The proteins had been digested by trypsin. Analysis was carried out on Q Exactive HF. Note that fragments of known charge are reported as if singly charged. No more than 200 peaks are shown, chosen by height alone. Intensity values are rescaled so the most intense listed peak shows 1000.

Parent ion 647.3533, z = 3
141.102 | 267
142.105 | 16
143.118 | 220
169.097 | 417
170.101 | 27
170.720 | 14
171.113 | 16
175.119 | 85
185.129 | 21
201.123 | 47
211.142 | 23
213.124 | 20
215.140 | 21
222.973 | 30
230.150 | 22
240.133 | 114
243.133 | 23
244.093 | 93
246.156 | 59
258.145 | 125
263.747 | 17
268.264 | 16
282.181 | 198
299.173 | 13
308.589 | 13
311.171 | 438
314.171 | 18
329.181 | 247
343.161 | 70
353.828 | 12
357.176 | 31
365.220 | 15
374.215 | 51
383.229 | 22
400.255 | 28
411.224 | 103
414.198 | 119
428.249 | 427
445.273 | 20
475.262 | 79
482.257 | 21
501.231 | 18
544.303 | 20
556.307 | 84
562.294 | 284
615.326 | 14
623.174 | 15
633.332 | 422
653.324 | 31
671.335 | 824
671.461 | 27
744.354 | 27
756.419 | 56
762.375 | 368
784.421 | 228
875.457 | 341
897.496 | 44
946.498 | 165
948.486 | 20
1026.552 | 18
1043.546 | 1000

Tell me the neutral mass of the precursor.
1939.038 Da, obtained as 3 × (m/z − 1.00728).

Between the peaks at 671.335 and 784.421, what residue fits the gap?
It works out to 113.086, which fits leucine or isoleucine (L/I) (residue mass 113.084).

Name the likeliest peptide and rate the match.
(+57.02)-ISAVQDIIPALEASTQAR (prob. 0.90)

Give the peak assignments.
[(175.119, "y1"), (246.156, "y2"), (374.215, "y3"), (475.262, "y4"), (562.294, "y5"), (633.332, "y6"), (762.375, "y7"), (875.457, "y8"), (946.498, "y9"), (1043.546, "y10"), (171.113, "b1"), (258.145, "b2"), (329.181, "b3"), (428.249, "b4"), (556.307, "b5"), (671.335, "b6"), (784.421, "b7"), (897.496, "b8"), (615.326, "y6-H2O"), (240.133, "b2-H2O"), (311.171, "b3-H2O"), (653.324, "b6-H2O"), (143.118, "a1"), (230.150, "a2"), (400.255, "a4"), (141.102, "internal PA-CO"), (169.097, "internal PA"), (185.129, "internal AL"), (211.142, "internal IP"), (215.140, "internal LE-CO"), (243.133, "internal LE"), (244.093, "internal QD"), (282.181, "internal IPA"), (299.173, "internal AVQ"), (314.171, "internal ALE"), (343.161, "internal VQD"), (357.176, "internal QDI"), (411.224, "internal PALE"), (414.198, "internal AVQD"), (482.257, "internal PALEA"), (142.105, "internal PA-CO M+1"), (170.101, "internal PA M+1")]

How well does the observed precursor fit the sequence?
The calculated m/z is 647.3531, so the error is +0.3 ppm.

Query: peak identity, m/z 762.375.
Ion: y7. m/z: 762.375. Corresponds to the last 7 residues (EASTQAR), charge 1+.

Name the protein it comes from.
Heat shock protein 60 (BJF96_g241, A0AA44WSX1), residues 258 to 275; number of other genes with the same peptide: 1.

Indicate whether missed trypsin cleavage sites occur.
The peptide contains none.